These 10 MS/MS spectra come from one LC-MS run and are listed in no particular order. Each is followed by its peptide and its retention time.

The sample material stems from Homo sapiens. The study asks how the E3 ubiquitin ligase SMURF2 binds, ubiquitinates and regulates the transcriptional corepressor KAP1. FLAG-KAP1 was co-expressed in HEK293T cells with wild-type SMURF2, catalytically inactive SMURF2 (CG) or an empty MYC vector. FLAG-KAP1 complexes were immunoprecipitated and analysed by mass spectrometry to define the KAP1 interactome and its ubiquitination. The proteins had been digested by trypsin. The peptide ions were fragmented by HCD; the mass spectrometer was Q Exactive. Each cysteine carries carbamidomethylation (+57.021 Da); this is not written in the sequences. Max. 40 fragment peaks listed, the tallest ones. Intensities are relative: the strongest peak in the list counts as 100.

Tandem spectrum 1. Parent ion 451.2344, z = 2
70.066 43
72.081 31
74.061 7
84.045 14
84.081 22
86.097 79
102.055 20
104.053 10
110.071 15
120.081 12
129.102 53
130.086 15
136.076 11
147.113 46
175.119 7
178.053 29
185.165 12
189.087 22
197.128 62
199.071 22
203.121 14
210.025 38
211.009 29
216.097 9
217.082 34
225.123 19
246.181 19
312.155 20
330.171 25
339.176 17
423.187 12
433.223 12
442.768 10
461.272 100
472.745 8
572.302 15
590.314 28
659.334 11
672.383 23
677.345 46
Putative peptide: [Gln->pyro-Glu]-QLSESQVK - 99%
Interpreted peaks: 147.113 y1; 246.181 y2; 461.272 y4; 590.314 y5; 677.345 y6; 339.176 y6++; 225.123 b2; 312.155 b3; 129.102 y1-H2O; 130.086 y1-NH3; 572.302 y5-H2O; 659.334 y6-H2O; 330.171 y6-H2O++; 423.187 b4-H2O; 84.045 a1; 197.128 a2; 189.087 int(SE-CO); 199.071 int(SE-H2O); 216.097 int(SQ); 217.082 int(SE); 72.081 imm. V; 84.081 imm. K-NH3; 86.097 imm. L/I; 102.055 imm. E
Recorded at 32.9 min

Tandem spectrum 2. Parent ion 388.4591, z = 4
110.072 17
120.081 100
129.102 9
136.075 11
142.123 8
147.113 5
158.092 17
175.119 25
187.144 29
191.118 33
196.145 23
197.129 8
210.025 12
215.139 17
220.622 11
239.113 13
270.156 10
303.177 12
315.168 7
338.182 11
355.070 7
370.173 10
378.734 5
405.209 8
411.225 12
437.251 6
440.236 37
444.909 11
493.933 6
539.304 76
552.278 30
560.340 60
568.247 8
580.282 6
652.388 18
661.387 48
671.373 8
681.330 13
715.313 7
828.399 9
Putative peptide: AFTHQSNLIVHQR - 90%; VFNHSSNLIVHQR - 5%
Interpreted peaks for the leading candidate: 175.119 y1; 303.177 y2; 440.236 y3; 220.622 y3++; 539.304 y4; 270.156 y4++; 652.388 y5; 411.225 y10+++; 444.909 y11+++; 493.933 y12+++; 158.092 y1-NH3; 568.247 b5-NH3; 191.118 a2; 239.113 int(TH); 315.168 int(SNL); 110.072 imm. H; 120.081 imm. F
Recorded at 30.8 min

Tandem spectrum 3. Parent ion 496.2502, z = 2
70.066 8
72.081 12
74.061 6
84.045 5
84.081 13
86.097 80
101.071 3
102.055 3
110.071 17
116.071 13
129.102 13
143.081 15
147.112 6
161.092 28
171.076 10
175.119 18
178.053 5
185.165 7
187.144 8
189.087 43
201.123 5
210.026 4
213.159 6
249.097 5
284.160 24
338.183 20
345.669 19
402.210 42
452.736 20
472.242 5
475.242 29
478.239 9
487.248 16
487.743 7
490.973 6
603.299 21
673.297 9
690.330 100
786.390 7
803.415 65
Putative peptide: STLSQHYR - 99%
Interpreted peaks: 175.119 y1; 338.183 y2; 475.242 y3; 603.299 y4; 690.330 y5; 345.669 y5++; 803.415 y6; 402.210 y6++; 452.736 y7++; 189.087 b2; 786.390 y6-NH3; 171.076 b2-H2O; 284.160 b3-H2O; 161.092 a2; 487.248 parent-H2O++; 487.743 parent-NH3++; 201.123 int(LS); 74.061 imm. T; 84.045 imm. Q-NH3; 86.097 imm. L/I; 101.071 imm. Q; 110.071 imm. H
Recorded at 20.6 min

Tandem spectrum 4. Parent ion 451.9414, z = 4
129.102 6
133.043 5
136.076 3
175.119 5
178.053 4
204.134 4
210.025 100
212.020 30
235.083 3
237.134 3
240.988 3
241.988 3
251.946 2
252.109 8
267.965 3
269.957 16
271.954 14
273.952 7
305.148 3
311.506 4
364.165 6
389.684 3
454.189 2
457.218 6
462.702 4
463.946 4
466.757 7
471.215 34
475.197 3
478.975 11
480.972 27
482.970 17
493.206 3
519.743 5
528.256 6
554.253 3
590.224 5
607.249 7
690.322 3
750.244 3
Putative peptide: NHSGERPYPCNECGK - 99%
Interpreted peaks: 204.134 y2; 364.165 y3; 493.206 y4; 607.249 y5; 252.109 b2; 389.684 b7++; 471.215 b8++; 519.743 b9++; 129.102 y1-H2O; 475.197 y4-H2O; 590.224 y5-NH3; 235.083 b2-NH3; 462.702 b8-NH3++; 133.043 imm. C(cam); 136.076 imm. Y
Recorded at 18.9 min

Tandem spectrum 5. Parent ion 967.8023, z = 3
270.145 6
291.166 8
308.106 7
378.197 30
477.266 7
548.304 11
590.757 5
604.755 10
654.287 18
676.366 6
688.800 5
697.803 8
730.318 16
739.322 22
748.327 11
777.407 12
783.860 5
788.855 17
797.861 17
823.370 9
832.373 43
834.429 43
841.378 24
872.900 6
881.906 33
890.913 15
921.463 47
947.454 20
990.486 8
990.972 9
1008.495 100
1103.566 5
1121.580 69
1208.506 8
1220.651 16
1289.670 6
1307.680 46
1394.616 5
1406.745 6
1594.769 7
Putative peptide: FCKYEHDDIVSTVSVLSSGTQAVSGSK - 99%
Interpreted peaks: 291.166 y3; 378.197 y4; 477.266 y5; 548.304 y6; 676.366 y7; 777.407 y8; 834.429 y9; 921.463 y10; 1008.495 y11; 1121.580 y12; 1220.651 y13; 1307.680 y14; 1406.745 y15; 308.106 b2; 1208.506 b9; 604.755 b9++; 654.287 b10++; 1394.616 b11; 697.803 b11++; 748.327 b12++; 797.861 b13++; 841.378 b14++; 890.913 b15++; 947.454 b16++; 990.972 b17++; 990.486 y11-H2O; 1103.566 y12-H2O; 1289.670 y14-H2O; 688.800 b11-H2O++; 739.322 b12-H2O++; 788.855 b13-H2O++; 832.373 b14-H2O++; 881.906 b15-H2O++
Recorded at 56.8 min

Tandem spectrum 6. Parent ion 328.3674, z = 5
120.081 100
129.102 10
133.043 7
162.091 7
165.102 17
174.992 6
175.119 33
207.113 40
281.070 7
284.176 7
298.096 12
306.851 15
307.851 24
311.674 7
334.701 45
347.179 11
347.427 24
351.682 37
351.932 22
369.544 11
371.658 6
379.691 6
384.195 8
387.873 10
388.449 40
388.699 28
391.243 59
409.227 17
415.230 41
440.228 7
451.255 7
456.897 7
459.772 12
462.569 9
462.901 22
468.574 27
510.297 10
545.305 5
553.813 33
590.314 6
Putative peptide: SFCHSTHLTVHRR - 99%
Interpreted peaks: 175.119 y1; 284.176 y4++; 334.701 y5++; 391.243 y6++; 459.772 y7++; 306.851 y7+++; 510.297 y8++; 553.813 y9++; 369.544 y9+++; 415.230 y10+++; 468.574 y11+++; 451.255 y3-NH3; 545.305 y9-NH3++; 207.113 a2; 298.096 int(CH); 120.081 imm. F; 133.043 imm. C(cam)
Recorded at 20.9 min

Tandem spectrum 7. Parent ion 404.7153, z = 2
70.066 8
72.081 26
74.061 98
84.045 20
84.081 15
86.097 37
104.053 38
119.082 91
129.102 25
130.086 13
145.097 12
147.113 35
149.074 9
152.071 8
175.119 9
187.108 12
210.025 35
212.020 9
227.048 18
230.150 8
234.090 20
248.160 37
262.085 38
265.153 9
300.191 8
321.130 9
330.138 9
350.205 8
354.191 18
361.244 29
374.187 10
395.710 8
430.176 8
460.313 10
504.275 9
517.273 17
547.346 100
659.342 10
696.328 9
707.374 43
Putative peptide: TCSVLTK - 99%
Interpreted peaks: 147.113 y1; 248.160 y2; 361.244 y3; 460.313 y4; 547.346 y5; 707.374 y6; 354.191 y6++; 262.085 b2; 129.102 y1-H2O; 130.086 y1-NH3; 230.150 y2-H2O; 430.176 b4-H2O; 74.061 a1; 234.090 a2; 395.710 parent-H2O++; 187.108 int(SV); 300.191 int(SVL); 72.081 imm. V; 84.081 imm. K-NH3; 86.097 imm. L/I
Recorded at 21.5 min

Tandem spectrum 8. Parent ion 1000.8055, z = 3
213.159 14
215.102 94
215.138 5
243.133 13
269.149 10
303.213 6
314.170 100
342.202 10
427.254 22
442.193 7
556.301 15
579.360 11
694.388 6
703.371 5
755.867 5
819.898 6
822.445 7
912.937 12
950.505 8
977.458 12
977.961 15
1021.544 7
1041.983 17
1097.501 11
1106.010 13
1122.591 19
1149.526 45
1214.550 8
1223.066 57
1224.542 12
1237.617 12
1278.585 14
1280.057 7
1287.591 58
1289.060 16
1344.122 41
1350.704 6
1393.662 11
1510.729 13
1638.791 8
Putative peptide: DVVIEFSQEEWQCLDTAQQDLYRK - 99%
Interpreted peaks: 303.213 y2; 579.360 y4; 694.388 y5; 822.445 y6; 950.505 y7; 1021.544 y8; 1122.591 y9; 1237.617 y10; 1350.704 y11; 1510.729 y12; 755.867 y12++; 1638.791 y13; 819.898 y13++; 912.937 y14++; 977.458 y15++; 1041.983 y16++; 1106.010 y17++; 1149.526 y18++; 1223.066 y19++; 1287.591 y20++; 1344.122 y21++; 1393.662 y22++; 215.102 b2; 314.170 b3; 427.254 b4; 556.301 b5; 703.371 b6; 1097.501 y17-NH3++; 1214.550 y19-NH3++; 1278.585 y20-H2O++; 213.159 int(VI); 215.138 int(IE-CO); 243.133 int(IE); 342.202 int(VIE); 977.961 y15++ iso1
Recorded at 71.1 min

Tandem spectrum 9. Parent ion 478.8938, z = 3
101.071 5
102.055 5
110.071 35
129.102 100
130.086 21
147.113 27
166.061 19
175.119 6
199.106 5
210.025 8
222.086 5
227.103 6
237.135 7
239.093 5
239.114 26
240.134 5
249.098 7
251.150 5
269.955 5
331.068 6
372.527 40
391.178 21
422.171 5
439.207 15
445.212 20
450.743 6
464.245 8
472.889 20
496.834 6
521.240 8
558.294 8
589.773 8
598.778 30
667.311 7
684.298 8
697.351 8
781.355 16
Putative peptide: THTGEKPYVCDK - 99%
Interpreted peaks: 147.113 y1; 422.171 y3; 521.240 y4; 684.298 y5; 781.355 y6; 391.178 y6++; 598.778 y10++; 667.311 y11++; 445.212 y11+++; 239.114 b2; 129.102 y1-H2O; 130.086 y1-NH3; 589.773 y10-H2O++; 472.889 parent-H2O+++; 102.055 imm. E; 110.071 imm. H
Recorded at 17.2 min

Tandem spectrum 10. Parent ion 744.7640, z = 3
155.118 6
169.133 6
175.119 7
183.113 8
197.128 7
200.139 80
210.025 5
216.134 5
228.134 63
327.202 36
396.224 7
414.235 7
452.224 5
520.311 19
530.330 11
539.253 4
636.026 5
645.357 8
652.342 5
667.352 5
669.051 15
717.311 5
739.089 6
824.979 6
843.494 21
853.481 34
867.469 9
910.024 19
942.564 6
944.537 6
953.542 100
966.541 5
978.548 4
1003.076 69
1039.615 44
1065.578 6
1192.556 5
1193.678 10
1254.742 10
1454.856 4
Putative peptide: NLVSLGGHSISKPVVVDLLER - 99%
Interpreted peaks: 175.119 y1; 530.330 y4; 645.357 y5; 843.494 y7; 942.564 y8; 1039.615 y9; 520.311 y9++; 1254.742 y11; 1454.856 y13; 824.979 y15++; 853.481 y16++; 910.024 y17++; 953.542 y18++; 636.026 y18+++; 1003.076 y19++; 669.051 y19+++; 228.134 b2; 327.202 b3; 414.235 b4; 1065.578 b11; 944.537 y18-H2O++; 396.224 b4-H2O; 200.139 a2; 739.089 parent-NH3+++; 169.133 int(PV-CO); 197.128 int(PV); 216.134 int(SK)
Recorded at 62.4 min